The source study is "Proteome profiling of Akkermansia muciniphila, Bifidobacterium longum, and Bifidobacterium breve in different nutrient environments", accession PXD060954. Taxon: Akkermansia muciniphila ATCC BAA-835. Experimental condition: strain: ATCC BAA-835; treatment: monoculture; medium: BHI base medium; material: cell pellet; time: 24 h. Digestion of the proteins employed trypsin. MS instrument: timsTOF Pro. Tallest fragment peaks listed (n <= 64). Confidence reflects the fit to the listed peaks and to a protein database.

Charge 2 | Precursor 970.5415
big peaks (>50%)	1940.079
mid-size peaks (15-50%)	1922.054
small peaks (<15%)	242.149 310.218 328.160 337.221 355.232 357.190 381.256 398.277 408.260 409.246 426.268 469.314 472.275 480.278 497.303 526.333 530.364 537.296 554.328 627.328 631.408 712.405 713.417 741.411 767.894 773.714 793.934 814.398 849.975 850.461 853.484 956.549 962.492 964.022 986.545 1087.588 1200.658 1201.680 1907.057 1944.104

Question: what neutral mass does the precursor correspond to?
With 1.00728 as the proton mass, (m/z − 1.00728) × 2 = 1939.068 Da.

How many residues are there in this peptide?
Number of residues: 18.

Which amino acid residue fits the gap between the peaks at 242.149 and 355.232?
The gap equals 113.083 and corresponds to leucine or isoleucine (L/I), which has a residue mass of 113.084.

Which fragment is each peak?
242.149 b2+ | 337.221 b3-H2O+ | 355.232 b3+ | 357.190 GWL internal | 408.260 b4-H2O+ | 409.246 b4-NH3+ | 426.268 b4+ | 469.314 a5+ | 480.278 b5-NH3+ | 497.303 b5+ | 526.333 a6+ | 530.364 y5+ | 537.296 b6-NH3+ | 554.328 b6+ | 631.408 y6+ | 849.975 y16++ | 853.484 b8+ | 986.545 y9+ | 1087.588 y10+ | 1200.658 y11+ | 1940.079 precursor+

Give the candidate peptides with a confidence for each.
QLLAAGWLTPEETAALKK - 0.99